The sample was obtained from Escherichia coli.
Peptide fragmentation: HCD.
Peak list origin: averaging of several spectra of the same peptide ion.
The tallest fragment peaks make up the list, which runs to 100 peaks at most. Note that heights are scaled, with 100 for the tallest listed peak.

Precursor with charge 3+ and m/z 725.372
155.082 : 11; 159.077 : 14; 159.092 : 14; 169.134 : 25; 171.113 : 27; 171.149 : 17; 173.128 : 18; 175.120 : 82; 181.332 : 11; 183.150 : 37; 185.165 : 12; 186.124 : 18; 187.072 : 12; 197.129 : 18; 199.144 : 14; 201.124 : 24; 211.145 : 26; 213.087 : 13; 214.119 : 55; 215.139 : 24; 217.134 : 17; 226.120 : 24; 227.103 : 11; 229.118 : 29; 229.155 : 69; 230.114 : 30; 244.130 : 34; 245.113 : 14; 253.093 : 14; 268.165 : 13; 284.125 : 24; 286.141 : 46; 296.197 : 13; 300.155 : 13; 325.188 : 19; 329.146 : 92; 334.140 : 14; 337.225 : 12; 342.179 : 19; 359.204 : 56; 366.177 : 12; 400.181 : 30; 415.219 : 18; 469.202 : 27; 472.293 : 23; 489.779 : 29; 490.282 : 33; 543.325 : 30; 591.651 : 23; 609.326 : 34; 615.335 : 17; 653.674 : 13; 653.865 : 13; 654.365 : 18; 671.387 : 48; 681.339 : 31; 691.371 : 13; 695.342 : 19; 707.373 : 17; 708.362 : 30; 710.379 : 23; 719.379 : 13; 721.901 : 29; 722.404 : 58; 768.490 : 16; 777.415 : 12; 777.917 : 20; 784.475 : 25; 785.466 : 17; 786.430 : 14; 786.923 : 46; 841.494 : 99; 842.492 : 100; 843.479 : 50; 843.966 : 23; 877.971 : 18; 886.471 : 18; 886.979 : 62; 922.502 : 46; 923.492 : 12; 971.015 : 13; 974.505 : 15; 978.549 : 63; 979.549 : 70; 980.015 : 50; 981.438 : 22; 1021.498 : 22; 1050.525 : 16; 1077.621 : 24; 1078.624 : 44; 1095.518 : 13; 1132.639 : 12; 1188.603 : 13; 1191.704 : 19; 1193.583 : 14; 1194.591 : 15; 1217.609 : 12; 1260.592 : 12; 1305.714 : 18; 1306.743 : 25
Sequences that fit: {"GLD[Methylthio]ASIEHDIVHGLQALPSR": "99%"}
Modifications: methylthio (MMTS) blocking on D3
Chemical formula: C93H152N28O30S
Bond coverage: 14 of 19
Protein: Glutamine--fructose-6-phosphate aminotransferase [isomerizing] (glmS, P17169)
Organism: Escherichia coli
Order not shown by the fragments: G1-L2, D3-A4, S5-I6, D9-I10, P18-S19
Assigned peaks:
* 842.492 = y8+ iso1
* 841.494 = y8+
* 175.120 = y1+
* 979.549 = y9+ iso1
* 978.549 = y9+
* 359.204 = y3+
* 671.387 = y6+
* 490.282 = y9++ iso1
* 543.325 = y5+
* 489.779 = y9++
* 721.901 = y13++
* 171.113 = b2+
* 784.475 = y7+
* 1077.621 = y10+
* 472.293 = y4+
* 777.917 = y14-NH3++
* 342.179 = y3-NH3+
* 877.971 = y16-NH3++
* 654.365 = y6-NH3+
* 1305.714 = y12+
* 886.471 = y16++
* 785.466 = y7+ iso1
* 1050.525 = y19-NH3++
* 786.430 = y14++
* 719.379 = precursor-H2O+++
* 777.415 = y14-H2O++
* 366.177 = internal HDI